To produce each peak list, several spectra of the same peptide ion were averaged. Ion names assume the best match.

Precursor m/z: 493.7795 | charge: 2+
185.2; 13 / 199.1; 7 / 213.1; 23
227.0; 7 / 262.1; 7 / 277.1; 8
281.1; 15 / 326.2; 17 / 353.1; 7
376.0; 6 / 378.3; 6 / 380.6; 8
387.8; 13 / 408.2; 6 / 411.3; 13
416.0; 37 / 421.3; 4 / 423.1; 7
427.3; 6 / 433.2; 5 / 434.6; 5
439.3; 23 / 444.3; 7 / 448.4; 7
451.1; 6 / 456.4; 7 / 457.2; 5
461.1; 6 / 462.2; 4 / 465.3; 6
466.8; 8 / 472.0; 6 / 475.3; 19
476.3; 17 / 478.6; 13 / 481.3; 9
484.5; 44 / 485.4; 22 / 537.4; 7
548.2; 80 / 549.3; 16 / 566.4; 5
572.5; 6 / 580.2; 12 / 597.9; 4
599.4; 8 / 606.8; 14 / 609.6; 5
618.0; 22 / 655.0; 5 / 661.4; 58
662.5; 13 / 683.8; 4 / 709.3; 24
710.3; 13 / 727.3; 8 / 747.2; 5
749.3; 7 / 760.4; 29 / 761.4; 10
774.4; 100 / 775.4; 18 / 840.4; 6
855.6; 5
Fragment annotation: 774.4: y7, 548.2: y5, 661.4: y6, 484.5: precursor-H2O^2+, 439.3: b4, 213.1: b2, 775.4: y7 13C, 326.2: b3, 549.3: y5 13C, 185.2: a2, 411.3: a4, 387.8: y7^2+, 662.5: y6 13C, 262.1: y2, 444.3: y8^2+, 840.4: b8, 421.3: b4-H2O
Peptide call: VLLLGDNDK
Probability correct: 99%
Other contenders: nothing close
Chemical formula: C43H75N11O15; Calculated mass: 985.5444 Da; Backbone bonds with an ion: 6 of 8; Protein: Cullin-1 (cul1, O13790); Location: 646-654; Organism: Schizosaccharomyces pombe

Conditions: The biological source of the sample is Schizosaccharomyces pombe. Peptides were fragmented with CID. Low-resolution MS/MS; allow 0.5 m/z on fragment masses.